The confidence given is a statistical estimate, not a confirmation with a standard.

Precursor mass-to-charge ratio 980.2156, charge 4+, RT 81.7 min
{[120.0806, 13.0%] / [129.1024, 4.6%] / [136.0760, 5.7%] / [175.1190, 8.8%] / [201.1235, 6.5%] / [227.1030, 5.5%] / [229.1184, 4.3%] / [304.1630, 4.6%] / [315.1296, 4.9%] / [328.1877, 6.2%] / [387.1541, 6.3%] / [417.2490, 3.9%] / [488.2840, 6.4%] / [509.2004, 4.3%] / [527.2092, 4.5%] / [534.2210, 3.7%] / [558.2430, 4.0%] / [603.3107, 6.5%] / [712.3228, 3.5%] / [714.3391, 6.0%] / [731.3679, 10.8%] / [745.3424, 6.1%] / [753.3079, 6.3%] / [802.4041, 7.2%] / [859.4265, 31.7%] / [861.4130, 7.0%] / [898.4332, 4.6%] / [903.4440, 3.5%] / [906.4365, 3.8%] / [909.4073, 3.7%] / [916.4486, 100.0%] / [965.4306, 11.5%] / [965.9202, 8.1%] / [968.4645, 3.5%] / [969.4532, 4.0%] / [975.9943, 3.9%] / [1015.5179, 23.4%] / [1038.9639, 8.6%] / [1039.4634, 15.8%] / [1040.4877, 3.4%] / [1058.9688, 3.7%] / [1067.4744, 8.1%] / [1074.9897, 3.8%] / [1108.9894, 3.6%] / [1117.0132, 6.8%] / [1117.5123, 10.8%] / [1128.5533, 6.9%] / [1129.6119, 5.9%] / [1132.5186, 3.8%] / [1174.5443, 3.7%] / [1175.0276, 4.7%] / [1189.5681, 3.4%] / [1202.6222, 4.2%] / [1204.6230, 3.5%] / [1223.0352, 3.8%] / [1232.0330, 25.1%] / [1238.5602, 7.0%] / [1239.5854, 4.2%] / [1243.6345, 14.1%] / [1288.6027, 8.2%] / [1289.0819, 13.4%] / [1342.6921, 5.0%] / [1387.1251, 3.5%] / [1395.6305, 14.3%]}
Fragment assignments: immonium F 120.0806 | y1+ 175.1190 | internal-DL-CO 201.1235 | internal-PE 227.1030 | internal-DL 229.1184 | y2+ 304.1630 | b3+ 315.1296 | internal-DIV 328.1877 | internal-GVDD 387.1541 | y3+ 417.2490 | y4+ 488.2840 | b5-H2O+ 509.2004 | b5+ 527.2092 | y5+ 603.3107 | y6-NH3+ 714.3391 | y6+ 731.3679 | b7+ 753.3079 | y7+ 802.4041 | y8+ 859.4265 | y9-H2O+ 898.4332 | y9+ 916.4486 | b17++ 965.4306 | y10+ 1015.5179 | b18++ 1038.9639 | b18++ isotope 1039.4634 | b19-NH3++ 1058.9688 | b19++ 1067.4744 | b20++ 1117.0132 | b20++ isotope 1117.5123 | b22-H2O++ 1223.0352 | b22++ 1232.0330 | y12+ 1243.6345 | y13+ 1342.6921 | b25-NH3++ 1387.1251 | b25++ 1395.6305
Possible identities:
1) QADPDPEPEPDRPEQDLFGVDDIVDLVGGAQDALER - 99%
Molecular formula: C167H257N45O64 | Theoretical neutral mass: 3916.8239 Da | Precursor mass error: +2.4 ppm | Intensity explained: 74% | Bonds covered: 21 of 35 | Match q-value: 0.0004 | Measured neutral mass: 3916.833 Da | Cleavage: one end was not made by the enzyme

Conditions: The sample was obtained from Scophthalmus maximus. Proteins were proteolysed with trypsin. Spectra from Q Exactive HF, fragmentation method HCD.